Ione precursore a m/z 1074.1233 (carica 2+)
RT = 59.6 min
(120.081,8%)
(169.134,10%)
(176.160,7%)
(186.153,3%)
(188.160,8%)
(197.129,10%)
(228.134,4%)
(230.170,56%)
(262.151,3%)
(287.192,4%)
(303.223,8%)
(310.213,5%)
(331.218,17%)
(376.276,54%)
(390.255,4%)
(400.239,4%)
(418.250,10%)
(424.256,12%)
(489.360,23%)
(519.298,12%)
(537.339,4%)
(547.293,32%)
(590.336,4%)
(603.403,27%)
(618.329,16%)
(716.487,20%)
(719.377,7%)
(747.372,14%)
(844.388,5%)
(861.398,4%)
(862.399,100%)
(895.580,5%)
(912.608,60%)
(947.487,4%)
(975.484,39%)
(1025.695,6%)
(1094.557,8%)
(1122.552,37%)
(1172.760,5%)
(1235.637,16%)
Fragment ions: y1 +K(tmt) = 376.28; y2 +I = 489.36; y3 +N = 603.40; y4 +L = 716.49; y6 +PV = 912.61; y7 +I = 1025.70; y8 +F = 1172.76; b1 +(tmt)-T = 331.22; b2 +S = 418.25; b3 +E = 547.29; b4 +A = 618.33; b5 +E = 747.37; b6 +D = 862.40; b7 +I = 975.48; b8 +F = 1122.55; b9 +I = 1235.64; y6-NH3 = 895.58; b2-H2O = 400.24; b6-H2O = 844.39; a1 = 303.22; a2 = 390.26; a3 = 519.30; a4 = 590.34; a5 = 719.38; a7 = 947.49; a8 = 1094.56; internal PV-CO = 169.13; internal PV = 197.13; internal LN = 228.13; internal IPV = 310.21; internal PVLN = 424.26; internal PVLNI = 537.34; immonium F = 120.08; tag ion = 230.17
Proposed sequence: (tmt)-TSEAEDIFIPVLNIK(tmt)
How sure: near certain, 99%
Alternatives: n/a
Modified residues: a TMT 6/10/11-plex tag on the N-terminus and a TMT 6/10/11-plex tag on K15
Theoretical neutral mass: 2146.2291 Da
Precursor mass error: +1.4 ppm
Explained intensity: 96%
Cleavages seen: 13 of 14
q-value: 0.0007
From protein: Exopolyphosphatase PRUNE1 (Prune1, Q8BIW1)
Taxon: Mus musculus

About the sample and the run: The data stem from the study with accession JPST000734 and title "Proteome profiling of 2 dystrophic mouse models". The sample derives from Mus musculus. Experimental condition: strain: C57BL/6 background; material: tibialis anterior muscle; health: mixed: healthy and Duchenne muscular dystrophy models; time: 16 weeks of age; multiplexed genotypes: wild type, mdx, mdx52 (3 mice each); fraction: IEF fraction 28. Protease used: trypsin. The peptide ions were fragmented by HCD; the mass spectrometer was Q Exactive.